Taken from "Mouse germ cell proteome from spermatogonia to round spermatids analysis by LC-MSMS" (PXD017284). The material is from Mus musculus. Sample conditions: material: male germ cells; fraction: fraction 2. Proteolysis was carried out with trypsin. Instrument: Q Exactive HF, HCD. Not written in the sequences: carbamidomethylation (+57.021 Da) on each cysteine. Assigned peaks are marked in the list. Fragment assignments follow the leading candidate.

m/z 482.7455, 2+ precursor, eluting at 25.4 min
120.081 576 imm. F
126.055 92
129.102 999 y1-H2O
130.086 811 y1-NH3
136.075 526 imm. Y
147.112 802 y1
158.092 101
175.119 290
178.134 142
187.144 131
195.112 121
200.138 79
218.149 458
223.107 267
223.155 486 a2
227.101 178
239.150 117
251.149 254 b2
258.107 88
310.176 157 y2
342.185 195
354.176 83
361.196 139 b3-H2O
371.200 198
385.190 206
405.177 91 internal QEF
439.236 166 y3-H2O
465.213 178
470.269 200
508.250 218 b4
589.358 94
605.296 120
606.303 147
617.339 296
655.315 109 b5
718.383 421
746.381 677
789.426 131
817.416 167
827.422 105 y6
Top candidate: HIQEFYK (confident, 99%)
Precursor error: -5.1 ppm | Matched intensity: 51% | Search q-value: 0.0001 | Taxon: Mus musculus | Measured neutral mass: 963.476 Da | Residues the ladder does not order: Q3-E4
Looks chimeric with: VRDVFEAK, charge 2, m/z 482.26; its peaks: y2 218.149, b3 371.200, b4 470.269, b5 617.339, b6 746.381, b7 817.416